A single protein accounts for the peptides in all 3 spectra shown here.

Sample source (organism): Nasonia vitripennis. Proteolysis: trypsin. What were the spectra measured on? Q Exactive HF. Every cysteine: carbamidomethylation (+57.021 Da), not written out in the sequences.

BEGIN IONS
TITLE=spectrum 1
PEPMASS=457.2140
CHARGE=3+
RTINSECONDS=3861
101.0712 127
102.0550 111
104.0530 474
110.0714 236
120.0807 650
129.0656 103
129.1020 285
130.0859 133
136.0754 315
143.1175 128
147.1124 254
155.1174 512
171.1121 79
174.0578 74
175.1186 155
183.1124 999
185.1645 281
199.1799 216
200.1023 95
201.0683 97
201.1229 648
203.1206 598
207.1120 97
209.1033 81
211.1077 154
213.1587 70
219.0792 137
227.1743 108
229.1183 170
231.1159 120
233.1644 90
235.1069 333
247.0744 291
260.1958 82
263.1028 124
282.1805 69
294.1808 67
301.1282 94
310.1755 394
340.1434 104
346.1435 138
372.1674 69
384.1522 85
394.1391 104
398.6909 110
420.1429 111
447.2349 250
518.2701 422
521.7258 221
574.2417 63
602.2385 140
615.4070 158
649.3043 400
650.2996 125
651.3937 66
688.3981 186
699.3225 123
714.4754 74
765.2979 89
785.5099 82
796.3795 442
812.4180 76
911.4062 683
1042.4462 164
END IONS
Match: EVVMDFMAHYK
Confidence: 99%
Fragment ions:
a1: 102.0550
M immonium: 104.0530
H immonium: 110.0714
F immonium: 120.0807
y1-H2O: 129.1020
y1-NH3: 130.0859
Y immonium: 136.0754
y1: 147.1124
a2: 201.1229
internal VM-CO: 203.1206
internal AH: 209.1033
b2-H2O: 211.1077
internal MD-CO: 219.0792
b2: 229.1183
internal VM: 231.1159
internal DF-CO: 235.1069
internal MD: 247.0744
internal DF: 263.1028
internal HY: 301.1282
y2: 310.1755
internal MAH: 340.1434
internal VMD: 346.1435
internal AHY: 372.1674
internal MDF: 394.1391
y6++: 398.6909
y3: 447.2349
y4: 518.2701
y8++: 521.7258
y5: 649.3043
y6: 796.3795
y7: 911.4062
y8: 1042.4462

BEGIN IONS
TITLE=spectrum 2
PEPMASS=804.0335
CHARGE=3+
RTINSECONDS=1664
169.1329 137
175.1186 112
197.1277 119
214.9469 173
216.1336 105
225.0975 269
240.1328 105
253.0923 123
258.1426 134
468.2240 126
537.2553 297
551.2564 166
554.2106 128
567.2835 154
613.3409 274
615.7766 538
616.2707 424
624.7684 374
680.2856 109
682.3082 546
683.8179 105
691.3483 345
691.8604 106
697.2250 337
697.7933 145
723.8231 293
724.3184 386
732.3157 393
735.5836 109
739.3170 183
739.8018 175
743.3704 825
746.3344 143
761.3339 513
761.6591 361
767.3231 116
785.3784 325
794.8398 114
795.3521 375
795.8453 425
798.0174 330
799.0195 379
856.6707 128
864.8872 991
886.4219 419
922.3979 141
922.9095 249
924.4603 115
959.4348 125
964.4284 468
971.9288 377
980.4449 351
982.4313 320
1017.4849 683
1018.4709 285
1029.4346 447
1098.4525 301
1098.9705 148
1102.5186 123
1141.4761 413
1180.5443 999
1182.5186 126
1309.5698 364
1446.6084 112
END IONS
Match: KSHDVDGPQHEYMTGDRFYK
Confidence: 99%
Fragment ions:
b2: 216.1336
b4: 468.2240
b10++: 551.2564
b5: 567.2835
y4: 613.3409
b11++: 615.7766
b6: 682.3082
y11++: 723.8231
y11++ 13C: 724.3184
y18+++: 732.3157
b7: 739.3170
y19+++: 761.3339
y6: 785.3784
p-H2O+++: 798.0174
y14++: 864.8872
y7: 886.4219
y15++: 922.3979
b9: 964.4284
y16++: 971.9288
y8: 1017.4849
y17++: 1029.4346
y19++: 1141.4761
y9: 1180.5443
y10: 1309.5698
y11: 1446.6084

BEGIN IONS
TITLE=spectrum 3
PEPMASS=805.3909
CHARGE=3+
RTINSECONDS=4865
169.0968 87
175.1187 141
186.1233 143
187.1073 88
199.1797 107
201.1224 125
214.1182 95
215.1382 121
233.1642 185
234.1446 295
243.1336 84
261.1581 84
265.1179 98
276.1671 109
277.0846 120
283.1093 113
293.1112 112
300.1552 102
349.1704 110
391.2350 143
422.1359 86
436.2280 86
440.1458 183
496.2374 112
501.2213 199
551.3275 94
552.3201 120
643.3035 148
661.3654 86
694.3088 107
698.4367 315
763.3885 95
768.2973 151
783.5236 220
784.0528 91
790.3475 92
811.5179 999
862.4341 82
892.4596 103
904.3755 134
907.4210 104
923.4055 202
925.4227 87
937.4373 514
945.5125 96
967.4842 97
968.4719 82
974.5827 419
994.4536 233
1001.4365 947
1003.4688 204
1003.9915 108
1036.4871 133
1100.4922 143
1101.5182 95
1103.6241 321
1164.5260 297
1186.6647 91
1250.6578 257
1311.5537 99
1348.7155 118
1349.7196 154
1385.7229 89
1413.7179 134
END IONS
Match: FIRLPAIYEM(+15.99)YPNM(+15.99)FFDSK
Confidence: 99%
Fragment ions:
internal PA: 169.0968
a2: 233.1642
y2: 234.1446
b2: 261.1581
internal YE-CO: 265.1179
internal EM(+15.99): 277.0846
internal YE: 293.1112
y3: 349.1704
internal YEM(+15.99)-H2O: 422.1359
internal YEM(+15.99): 440.1458
y4: 496.2374
y8++: 501.2213
b9++: 552.3201
y5: 643.3035
b6: 698.4367
internal PNM(+15.99)FFD: 768.2973
a7: 783.5236
p-CH4SO+++: 784.0528
y6: 790.3475
b7: 811.5179
y7: 904.3755
y8-CH4SO: 937.4373
b8: 974.5827
y8: 1001.4365
b9: 1103.6241
y9: 1164.5260
b10-CH4SO: 1186.6647
b10: 1250.6578
y10: 1311.5537
b11-CH4SO: 1349.7196
a11: 1385.7229
b11: 1413.7179

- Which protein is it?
  Uncharacterized protein (A0A7M7TCF4).

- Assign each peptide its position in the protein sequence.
  EVVMDFMAHYK (85-95), FIRLPAIYEMYPNMFFDSK (164-182), KSHDVDGPQHEYMTGDRFYK (579-598).

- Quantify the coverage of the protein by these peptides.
  6% of the sequence (50 out of 782 residues).